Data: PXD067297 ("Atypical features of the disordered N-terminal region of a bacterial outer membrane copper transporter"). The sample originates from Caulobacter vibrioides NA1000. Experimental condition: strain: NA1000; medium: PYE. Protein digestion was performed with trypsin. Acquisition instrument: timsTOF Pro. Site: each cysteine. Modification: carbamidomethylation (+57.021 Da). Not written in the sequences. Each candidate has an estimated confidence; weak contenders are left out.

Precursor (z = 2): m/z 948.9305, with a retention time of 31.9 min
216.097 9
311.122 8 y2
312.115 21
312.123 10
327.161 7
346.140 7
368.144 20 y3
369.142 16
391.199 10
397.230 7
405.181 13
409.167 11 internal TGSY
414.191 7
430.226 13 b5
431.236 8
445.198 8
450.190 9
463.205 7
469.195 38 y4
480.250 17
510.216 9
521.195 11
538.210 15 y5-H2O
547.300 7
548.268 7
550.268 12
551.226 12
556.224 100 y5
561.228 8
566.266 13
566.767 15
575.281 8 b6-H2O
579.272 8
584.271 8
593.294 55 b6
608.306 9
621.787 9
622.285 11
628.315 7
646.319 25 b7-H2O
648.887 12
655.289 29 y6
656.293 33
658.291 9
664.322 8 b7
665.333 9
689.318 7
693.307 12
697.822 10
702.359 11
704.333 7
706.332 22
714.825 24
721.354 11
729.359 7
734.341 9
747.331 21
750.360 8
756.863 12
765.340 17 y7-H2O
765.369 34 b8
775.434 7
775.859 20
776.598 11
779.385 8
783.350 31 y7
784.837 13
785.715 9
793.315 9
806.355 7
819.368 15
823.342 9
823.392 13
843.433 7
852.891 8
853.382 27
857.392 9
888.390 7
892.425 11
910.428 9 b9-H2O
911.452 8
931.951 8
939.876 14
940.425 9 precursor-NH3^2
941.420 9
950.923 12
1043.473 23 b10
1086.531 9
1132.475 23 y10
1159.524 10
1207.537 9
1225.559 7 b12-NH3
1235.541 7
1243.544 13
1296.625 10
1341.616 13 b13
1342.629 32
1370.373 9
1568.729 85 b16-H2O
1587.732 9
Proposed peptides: {"ALTGSYATYDAQVSTGYE": "high"}
Cleavages seen: 11 of 17
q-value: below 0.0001
Protein match: TonB-dependent receptor (CCNA_01859, A0A0H3C8C8)
Position in protein: 179-196
Protein's organism: Caulobacter vibrioides
Neutral mass: 1895.846 Da